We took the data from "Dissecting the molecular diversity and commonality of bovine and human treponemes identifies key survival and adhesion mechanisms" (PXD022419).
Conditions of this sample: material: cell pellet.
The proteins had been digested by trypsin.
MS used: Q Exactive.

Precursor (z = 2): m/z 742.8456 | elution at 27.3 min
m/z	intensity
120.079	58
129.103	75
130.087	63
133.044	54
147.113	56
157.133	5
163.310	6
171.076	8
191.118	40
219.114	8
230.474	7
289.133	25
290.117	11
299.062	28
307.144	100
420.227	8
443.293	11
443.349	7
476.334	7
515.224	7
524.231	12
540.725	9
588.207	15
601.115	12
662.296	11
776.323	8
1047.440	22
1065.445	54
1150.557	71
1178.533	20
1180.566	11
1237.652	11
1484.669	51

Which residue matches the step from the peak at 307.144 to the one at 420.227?
Gap 113.083: leucine or isoleucine (L/I), residue mass 113.084.

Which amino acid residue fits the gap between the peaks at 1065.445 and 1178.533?
The residue mass of leucine or isoleucine (L/I) is 113.084, which matches the gap of 113.088.

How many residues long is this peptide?
Residue count: 13.

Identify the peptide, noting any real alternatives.
  AFGDRDNTTSLC(cam)K, very high, 99%

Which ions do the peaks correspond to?
147.113 y1 | 307.144 y2 | 420.227 y3 | 219.114 b2 | 662.296 b6 | 776.323 b7 | 1065.445 b10 | 1178.533 b11 | 129.103 y1-18 | 130.087 y1-17 | 289.133 y2-18 | 290.117 y2-17 | 1047.440 b10-18 | 524.231 b10-18^2 | 191.118 a2 | 1150.557 a11 | 120.079 imm F | 133.044 imm C(cam)

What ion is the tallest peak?
The peak at m/z 307.144 belongs to y2, i.e. the last 2 residues (CK), charge 1+.

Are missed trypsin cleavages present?
Cleavage did not occur after R5; the total is 1.